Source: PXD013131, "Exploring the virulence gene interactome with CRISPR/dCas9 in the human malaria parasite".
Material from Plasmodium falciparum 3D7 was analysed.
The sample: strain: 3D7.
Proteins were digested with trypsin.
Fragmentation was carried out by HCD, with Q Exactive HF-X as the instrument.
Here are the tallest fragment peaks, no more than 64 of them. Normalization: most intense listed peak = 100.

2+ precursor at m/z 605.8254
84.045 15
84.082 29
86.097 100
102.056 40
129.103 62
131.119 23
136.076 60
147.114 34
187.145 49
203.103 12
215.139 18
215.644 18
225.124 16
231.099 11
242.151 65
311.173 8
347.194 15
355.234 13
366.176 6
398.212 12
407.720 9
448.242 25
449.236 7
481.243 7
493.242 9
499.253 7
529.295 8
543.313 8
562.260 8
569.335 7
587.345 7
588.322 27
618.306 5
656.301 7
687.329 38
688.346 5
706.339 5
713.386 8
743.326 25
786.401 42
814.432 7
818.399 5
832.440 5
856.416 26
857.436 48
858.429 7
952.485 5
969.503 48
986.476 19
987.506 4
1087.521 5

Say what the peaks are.
y1 at 147.114; y3 at 398.212; y5 at 656.301; y6 at 743.326; y7 at 856.416; y8 at 969.503; b2 at 242.151; b3 at 355.234; y1-H2O at 129.103; b2-NH3 at 225.124; immonium E-H2O at 84.045; immonium K-NH3 at 84.082; immonium L/I at 86.097; immonium E at 102.056

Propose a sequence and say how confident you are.
IQLLSEEHNK [firm]

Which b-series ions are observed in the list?
b2 and b3.

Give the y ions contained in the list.
y1, y3, y5, y6, y7 and y8.

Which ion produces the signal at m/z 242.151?
m/z 242.151 = b2; the first 2 residues (IQ), charge 1+.

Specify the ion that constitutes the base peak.
The m/z 86.097 peak is immonium L/I, meaning the immonium ion of leucine or isoleucine.